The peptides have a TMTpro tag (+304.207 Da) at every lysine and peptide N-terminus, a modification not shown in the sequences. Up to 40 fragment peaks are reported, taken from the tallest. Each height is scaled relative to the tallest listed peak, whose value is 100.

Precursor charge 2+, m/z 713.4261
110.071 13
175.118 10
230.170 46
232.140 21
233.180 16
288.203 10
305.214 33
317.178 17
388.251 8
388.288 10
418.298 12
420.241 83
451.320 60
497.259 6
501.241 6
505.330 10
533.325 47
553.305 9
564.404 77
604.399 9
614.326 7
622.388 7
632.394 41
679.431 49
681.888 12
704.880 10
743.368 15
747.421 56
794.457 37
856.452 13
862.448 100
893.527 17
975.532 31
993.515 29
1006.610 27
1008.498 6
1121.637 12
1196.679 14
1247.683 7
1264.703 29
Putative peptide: DLVDDLK (99%)
PTMs: only the fixed ones
Molecular formula: C51[13C]14H110N10[15N]4O20
Theoretical neutral mass: 1424.8372 Da
Intensity explained: 66%
Bonds covered: 6 of 6
Observed mass: 1424.838 Da
Fragment matches: 305.21 whole tag | 420.24 b1 | 451.32 y1 | 505.33 a2 | 533.33 b2 | 564.40 y2 | 604.40 a3 | 632.39 b3 | 679.43 y3 | 747.42 b4 | 794.46 y4 | 862.45 b5 | 893.53 y5 | 975.53 b6 | 1006.61 y6

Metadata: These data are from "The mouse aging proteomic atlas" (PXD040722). Species sampled: Mus musculus. Experimental condition: strain: C57BL/6J; genotype: wild type; mixed in run: ages 6, 15, 24 and 30 months. Peptides were generated by digestion with trypsin. Spectrometer: Orbitrap Fusion Lumos.